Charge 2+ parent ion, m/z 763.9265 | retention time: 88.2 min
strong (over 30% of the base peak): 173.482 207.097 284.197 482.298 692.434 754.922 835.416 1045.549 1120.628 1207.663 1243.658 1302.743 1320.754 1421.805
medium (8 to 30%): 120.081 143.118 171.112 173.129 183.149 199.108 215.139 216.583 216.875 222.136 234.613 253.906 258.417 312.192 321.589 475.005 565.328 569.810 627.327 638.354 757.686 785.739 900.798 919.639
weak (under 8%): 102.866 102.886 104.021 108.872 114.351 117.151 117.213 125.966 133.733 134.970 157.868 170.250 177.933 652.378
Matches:
* GLLPTPITQQASLTS (prob. 0.99)
PTMs: none
Monoisotopic mass: 1525.8352 Da
Mass error: +2.1 ppm
Explained intensity: 66%
Bonds covered: 8 of 14
Protein match: Protein PRRC1 (PRRC1, Q96M27)
Location: 165-179
Organism: Homo sapiens
Residues whose order the peaks leave open: G1-L2, P4-T5, P6-I7, T8-A11
Explained peaks: y2 = 207.10 | y8 = 835.42 | y10 = 1045.55 | y12 = 1243.66 | b2 = 171.11 | b3 = 284.20 | b5 = 482.30 | b7 = 692.43 | b11 = 1120.63 | b12 = 1207.66 | b13 = 1320.75 | b14 = 1421.81 | b13-H2O = 1302.74 | a2 = 143.12 | parent-H2O++ = 754.92 | internal PT = 199.11 | internal IT = 215.14 | internal LPT = 312.19 | internal PTPITQ = 638.35

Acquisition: The sample analysed here came from Homo sapiens. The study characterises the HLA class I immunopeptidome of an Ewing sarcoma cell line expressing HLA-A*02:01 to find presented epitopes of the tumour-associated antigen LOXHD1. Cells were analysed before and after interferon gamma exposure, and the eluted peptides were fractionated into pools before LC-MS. Digestion protocol: none (no protease). Spectra were acquired on Orbitrap Fusion.